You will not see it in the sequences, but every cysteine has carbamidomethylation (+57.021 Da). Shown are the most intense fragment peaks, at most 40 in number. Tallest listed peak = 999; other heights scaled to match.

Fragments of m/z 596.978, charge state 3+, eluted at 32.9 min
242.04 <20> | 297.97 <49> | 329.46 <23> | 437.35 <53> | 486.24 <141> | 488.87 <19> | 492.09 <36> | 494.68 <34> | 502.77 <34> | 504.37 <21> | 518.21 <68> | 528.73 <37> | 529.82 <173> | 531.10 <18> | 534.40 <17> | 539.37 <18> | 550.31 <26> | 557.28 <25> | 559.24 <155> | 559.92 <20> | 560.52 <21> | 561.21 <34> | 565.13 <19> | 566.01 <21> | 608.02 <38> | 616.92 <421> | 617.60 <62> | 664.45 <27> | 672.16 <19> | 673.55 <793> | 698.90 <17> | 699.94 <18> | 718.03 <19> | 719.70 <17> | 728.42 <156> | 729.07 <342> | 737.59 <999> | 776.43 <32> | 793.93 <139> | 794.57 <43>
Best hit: DSIQLDEDSERKVVR
Match confidence: very strong, 99%
Modifications: none
Elemental formula: C73H125N23O29
Bond coverage: 8 of 14
Source protein: Cullin-associated NEDD8-dissociated protein 2 (Cand2, Q6ZQ73)
Protein's organism: Mus musculus
Observed mass: 1787.912 Da
Peak annotations: 737.59 -> y12²⁺; 673.55 -> y11²⁺; 616.92 -> y10²⁺; 529.82 -> y13³⁺; 728.42 -> y12-H2O²⁺; 559.24 -> y9²⁺; 793.93 -> y13²⁺; 437.35 -> y7²⁺; 494.68 -> y8²⁺; 557.28 -> b5; 329.46 -> y5²⁺

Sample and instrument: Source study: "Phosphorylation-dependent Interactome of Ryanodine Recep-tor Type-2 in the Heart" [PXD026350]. Biological source: Mus musculus. Ventricular lysates immunoprecipitated (anti-RyR2, IgG or beads only) on Protein G agarose, SDS-PAGE, lanes cut into 10 slices, in-gel digestion; nanoLC-MS/MS on LTQ Orbitrap Discovery; MaxQuant LFQ and Proteome Discoverer PSM counts. Conditions of this sample: material: heart ventricle lysate. The digestion used trypsin. Instrument = LTQ Orbitrap Discovery; fragmentation = CID. Fragment masses are of low resolution, good to about 0.5 m/z.